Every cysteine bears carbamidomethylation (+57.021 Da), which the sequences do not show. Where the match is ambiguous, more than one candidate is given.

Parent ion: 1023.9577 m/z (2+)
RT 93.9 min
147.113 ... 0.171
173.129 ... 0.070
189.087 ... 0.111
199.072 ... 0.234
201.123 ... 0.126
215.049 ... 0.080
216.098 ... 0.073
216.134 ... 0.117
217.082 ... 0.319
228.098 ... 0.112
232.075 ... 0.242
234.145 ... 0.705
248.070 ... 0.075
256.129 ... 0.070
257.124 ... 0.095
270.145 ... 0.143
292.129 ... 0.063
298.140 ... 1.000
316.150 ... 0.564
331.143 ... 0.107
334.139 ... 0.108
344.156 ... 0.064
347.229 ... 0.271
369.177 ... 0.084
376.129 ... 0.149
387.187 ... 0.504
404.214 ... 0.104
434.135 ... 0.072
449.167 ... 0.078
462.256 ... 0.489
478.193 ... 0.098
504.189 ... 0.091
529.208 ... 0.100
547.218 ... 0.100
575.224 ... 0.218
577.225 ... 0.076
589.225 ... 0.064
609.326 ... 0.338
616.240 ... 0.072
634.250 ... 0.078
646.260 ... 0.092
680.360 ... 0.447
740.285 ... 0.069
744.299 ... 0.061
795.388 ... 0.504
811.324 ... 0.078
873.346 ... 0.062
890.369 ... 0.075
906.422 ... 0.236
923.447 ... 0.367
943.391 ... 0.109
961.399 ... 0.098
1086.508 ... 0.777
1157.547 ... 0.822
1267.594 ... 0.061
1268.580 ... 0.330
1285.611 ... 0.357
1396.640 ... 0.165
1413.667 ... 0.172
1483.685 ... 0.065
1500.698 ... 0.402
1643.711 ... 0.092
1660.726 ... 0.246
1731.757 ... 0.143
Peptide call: DTVACSQQAYQDAFDISK
Estimated confidence: near certain, 99%
PTMs: only the fixed ones
Calculated mass: 2045.9000 Da
Precursor mass error: +0.4 ppm
Backbone bonds with an ion: 16 of 17
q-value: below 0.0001
From protein: Tyrosine 3-monooxygenase/tryptophan 5-monooxygenase activation protein, beta polypeptide a (ywhaba, A0A8P4GHV7)
Protein positions: 140-157
Measured neutral mass: 2045.901 Da
Explained peaks:
ion	m/z
y1	147.11
internal TV-CO	173.13
a2	189.09
b2-H2O	199.07
internal TV	201.12
internal SQ	216.10
y2-H2O	216.13
b2	217.08
internal AC	232.08
y2	234.15
internal CS	248.07
internal QQ	257.12
internal YQ	292.13
b3-H2O	298.14
b3	316.15
internal VAC	331.14
internal DAF	334.14
internal SQQ	344.16
y3	347.23
b4-H2O	369.18
internal CSQ	376.13
b4	387.19
internal DAFD	449.17
y4	462.26
internal AYQD	478.19
internal CSQQ	504.19
b5-H2O	529.21
b5	547.22
y5	609.33
b6-H2O	616.24
b6	634.25
y6	680.36
b7-H2O	744.30
y7	795.39
b8-NH3	873.35
b8	890.37
y8-NH3	906.42
y8	923.45
b9-H2O	943.39
b9	961.40
y9	1086.51
y10	1157.55
y11-H2O	1267.59
y11-NH3	1268.58
y11	1285.61
y12-NH3	1396.64
y12	1413.67
y13	1500.70
y14-NH3	1643.71
y14	1660.73
y15	1731.76

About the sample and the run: Species: Dicentrarchus labrax. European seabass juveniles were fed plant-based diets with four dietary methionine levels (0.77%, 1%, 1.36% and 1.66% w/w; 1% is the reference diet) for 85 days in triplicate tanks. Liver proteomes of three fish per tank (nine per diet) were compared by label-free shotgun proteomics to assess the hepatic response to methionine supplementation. Conditions of this sample: material: liver; time: 85 days of feeding. The digesting enzyme was trypsin. The spectra were recorded on Q Exactive.